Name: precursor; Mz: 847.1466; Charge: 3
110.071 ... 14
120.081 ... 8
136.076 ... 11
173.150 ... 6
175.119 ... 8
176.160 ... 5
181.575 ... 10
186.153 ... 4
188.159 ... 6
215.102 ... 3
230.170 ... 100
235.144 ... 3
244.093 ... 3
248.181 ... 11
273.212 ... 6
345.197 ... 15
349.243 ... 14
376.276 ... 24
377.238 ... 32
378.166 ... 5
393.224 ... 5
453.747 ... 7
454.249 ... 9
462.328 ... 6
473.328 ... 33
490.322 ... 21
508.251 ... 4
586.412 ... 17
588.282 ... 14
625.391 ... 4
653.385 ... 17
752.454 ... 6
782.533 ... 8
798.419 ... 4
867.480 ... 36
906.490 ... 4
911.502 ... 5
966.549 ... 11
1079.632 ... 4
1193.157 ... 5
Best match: [+229.1629]-FIYVDVLNEEEEK[+229.1629]PK[+229.1629] [almost certain]
Mods: a TMT 6/10/11-plex tag on the N-terminus, a TMT 6/10/11-plex tag on K13 and a TMT 6/10/11-plex tag on K15 | Formula: C109[13C]12H190N21[15N]3O34 | Theoretical neutral mass: 2538.4190 Da | Mass error: -0.4 ppm | Neutral mass: 2538.418 Da | Order taken from the database: N8-K13
Fragment assignments: 120.08 is immonium F | 136.08 is immonium Y | 215.10 is int. VD | 230.17 is whole tag | 244.09 is int. NE | 349.24 is a1 | 376.28 is y1 | 377.24 is b1 | 378.17 is int. YVD | 462.33 is a2 | 473.33 is y2 | 490.32 is b2 | 625.39 is a3 | 653.39 is b3 | 752.45 is b4 | 867.48 is b5 | 966.55 is b6 | 1079.63 is b7

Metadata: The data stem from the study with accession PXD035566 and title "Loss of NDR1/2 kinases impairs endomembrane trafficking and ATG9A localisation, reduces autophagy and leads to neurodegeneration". Biological source: Mus musculus. Experimental condition: strain: C57BL/6J background; material: hippocampus; time: postnatal day 20; extract: total proteome (phospho-enrichment flow-through), high-pH reversed-phase fraction; tmt mix: 5 control and 5 Ndr1/2 double knockout hippocampi; fraction: high-pH fraction 4. Digestion was done with trypsin. Setup: Orbitrap Eclipse, HCD.